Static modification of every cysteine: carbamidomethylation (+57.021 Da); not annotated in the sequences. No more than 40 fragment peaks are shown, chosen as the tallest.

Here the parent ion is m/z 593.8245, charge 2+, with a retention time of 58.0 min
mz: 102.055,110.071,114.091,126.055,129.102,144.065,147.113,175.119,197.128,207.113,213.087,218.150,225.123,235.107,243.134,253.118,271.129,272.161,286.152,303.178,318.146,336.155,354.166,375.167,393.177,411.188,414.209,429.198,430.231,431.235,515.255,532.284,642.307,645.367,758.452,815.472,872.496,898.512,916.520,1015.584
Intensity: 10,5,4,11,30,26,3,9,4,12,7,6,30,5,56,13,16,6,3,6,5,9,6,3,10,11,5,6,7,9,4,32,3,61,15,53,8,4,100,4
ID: [Acetyl]-EVTGIITQGAR [very strong]
Modifications: acetylation on the N-terminus
Elemental formula: C50H87N15O18
Theoretical neutral mass: 1185.6354 Da
Precursor mass error: -0.8 ppm
Share of listed intensity explained: 74%
Bond coverage: 9 of 10
Precursor neutral mass: 1185.634 Da
Fragment ions:
  102.055 imm(E)
  144.065 a1
  175.119 y1
  243.134 a2
  253.118 b2-H2O
  271.129 b2
  272.161 int(TGI)
  286.152 y3-NH3
  303.178 y3
  354.166 b3-H2O
  411.188 b4-H2O
  414.209 y4-NH3
  429.198 b4
  431.235 y4
  515.255 y5-NH3
  532.284 y5
  645.367 y6
  758.452 y7
  815.472 y8
  898.512 y9-H2O
  916.520 y9
  1015.584 y10

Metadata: The specimen is from Homo sapiens. Proteins were subjected to digestion with trypsin. The fragmentation method was HCD.